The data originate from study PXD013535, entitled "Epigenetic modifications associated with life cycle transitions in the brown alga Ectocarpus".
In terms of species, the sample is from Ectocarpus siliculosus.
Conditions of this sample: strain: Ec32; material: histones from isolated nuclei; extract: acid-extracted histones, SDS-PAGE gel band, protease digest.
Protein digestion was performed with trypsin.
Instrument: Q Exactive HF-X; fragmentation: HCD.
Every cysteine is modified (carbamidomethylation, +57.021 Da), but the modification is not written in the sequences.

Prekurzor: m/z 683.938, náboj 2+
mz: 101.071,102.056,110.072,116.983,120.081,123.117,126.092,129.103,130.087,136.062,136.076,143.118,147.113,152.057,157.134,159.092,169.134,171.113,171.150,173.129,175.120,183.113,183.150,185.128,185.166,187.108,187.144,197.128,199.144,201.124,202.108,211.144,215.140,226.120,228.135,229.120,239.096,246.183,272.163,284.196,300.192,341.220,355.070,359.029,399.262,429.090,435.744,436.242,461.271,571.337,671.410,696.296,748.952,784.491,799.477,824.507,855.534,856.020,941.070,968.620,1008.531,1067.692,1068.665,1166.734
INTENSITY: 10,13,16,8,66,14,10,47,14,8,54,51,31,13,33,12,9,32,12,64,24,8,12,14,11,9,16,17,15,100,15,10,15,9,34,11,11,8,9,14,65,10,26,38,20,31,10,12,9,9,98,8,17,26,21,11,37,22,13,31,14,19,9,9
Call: TVVVLAIPLSNLK
Estimated confidence: 0.99
PTMs: none; Theoretical neutral mass: 1365.8595 Da; Share of listed intensity explained: 41%; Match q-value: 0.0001; Source protein: Uncharacterized protein (Esi_0281_0046, D8LK79); Location: 300-312
Ions assigned:
mz,ion
147.113,y1+
461.271,y4+
671.410,y6+
784.491,y7+
855.534,y8+
968.620,y9+
1067.692,y10+
1166.734,y11+
201.124,b2+
300.192,b3+
399.262,b4+
129.103,y1-H2O+
130.087,y1-NH3+
183.113,b2-H2O+
173.129,a2+
284.196,VLA internal